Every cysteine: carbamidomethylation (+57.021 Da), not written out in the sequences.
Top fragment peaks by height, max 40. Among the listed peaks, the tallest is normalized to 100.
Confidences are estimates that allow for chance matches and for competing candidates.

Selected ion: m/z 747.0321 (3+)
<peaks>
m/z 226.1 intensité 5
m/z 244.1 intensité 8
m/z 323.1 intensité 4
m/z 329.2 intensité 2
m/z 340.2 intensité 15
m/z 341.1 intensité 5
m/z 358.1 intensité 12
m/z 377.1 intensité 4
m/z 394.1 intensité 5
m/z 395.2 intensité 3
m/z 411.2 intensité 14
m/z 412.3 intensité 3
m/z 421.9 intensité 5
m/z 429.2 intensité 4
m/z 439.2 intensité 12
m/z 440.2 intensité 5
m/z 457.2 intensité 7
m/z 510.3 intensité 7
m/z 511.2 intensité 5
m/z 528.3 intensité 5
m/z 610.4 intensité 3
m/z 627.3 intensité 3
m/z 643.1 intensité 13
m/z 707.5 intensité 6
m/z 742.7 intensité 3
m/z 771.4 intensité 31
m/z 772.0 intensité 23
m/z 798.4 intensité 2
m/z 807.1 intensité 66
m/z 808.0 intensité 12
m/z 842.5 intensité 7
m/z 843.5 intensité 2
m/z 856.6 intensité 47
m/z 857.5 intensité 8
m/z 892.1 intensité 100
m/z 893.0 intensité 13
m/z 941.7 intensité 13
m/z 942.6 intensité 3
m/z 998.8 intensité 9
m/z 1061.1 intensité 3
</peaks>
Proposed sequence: ENNVAVAGAEGAAQDATQGRGPR
ID confidence: 99%
PTMs: none | Elemental formula: C89H147N33O35 | Theoretical neutral mass: 2238.0737 Da | Source protein: Small ribosomal subunit protein uS5 (rpsE, A0A147IT78) | Protein positions: 4-26 | Neutral mass: 2238.074 Da
Peak identities: 226.1 b2-18 | 244.1 b2 | 329.2 y3 | 340.2 b3-18 | 358.1 b3 | 421.9 y8^2 | 439.2 b4-18 | 457.2 b4 | 510.3 b5-18 | 528.3 b5 | 627.3 b6 | 643.1 y13^2 | 707.5 y14^2 | 771.4 y7 or y16^2 | 807.1 y17^2 | 842.5 y8 | 843.5 y8 isotope | 856.6 y18^2 | 892.1 y19^2 | 941.7 y20^2 | 998.8 y21^2

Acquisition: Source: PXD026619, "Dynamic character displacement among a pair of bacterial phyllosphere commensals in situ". The study's record names Rhizobium sp. Leaf68 and Sphingomonas sp. Leaf257. Protein cleavage by trypsin. Recorded with HCD fragmentation (instrument: Orbitrap Fusion). Fragment masses are of low resolution, good to about 0.5 m/z.